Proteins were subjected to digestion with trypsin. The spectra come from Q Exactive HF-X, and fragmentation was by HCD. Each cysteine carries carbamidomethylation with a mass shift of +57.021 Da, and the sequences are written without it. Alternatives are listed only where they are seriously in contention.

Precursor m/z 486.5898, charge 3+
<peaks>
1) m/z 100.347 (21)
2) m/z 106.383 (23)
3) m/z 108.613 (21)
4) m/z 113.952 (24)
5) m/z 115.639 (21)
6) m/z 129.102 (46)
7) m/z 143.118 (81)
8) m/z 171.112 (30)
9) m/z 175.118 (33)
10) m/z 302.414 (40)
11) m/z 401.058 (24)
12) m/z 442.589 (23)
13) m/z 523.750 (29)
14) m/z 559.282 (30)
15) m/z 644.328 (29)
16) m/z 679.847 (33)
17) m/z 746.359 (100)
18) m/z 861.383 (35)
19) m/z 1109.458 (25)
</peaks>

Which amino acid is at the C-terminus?
Residue: arginine (R).

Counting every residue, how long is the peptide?
14 residues.

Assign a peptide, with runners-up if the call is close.
VAGLAGKDPVQCSR (high)

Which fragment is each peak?
a2 at 143.118; b2 at 171.112; y1 at 175.118; y9^2 at 523.750; y10^2 at 559.282; y12^2 at 644.328; y13^2 at 679.847; y6 at 746.359; y7 at 861.383

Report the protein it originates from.
Parkinson disease protein 7 (PARK7, Q99497), residues 35 to 48.

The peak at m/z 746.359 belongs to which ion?
The ion y6 gives the peak at m/z 746.359; it corresponds to the last 6 residues (PVQCSR), charge 1+.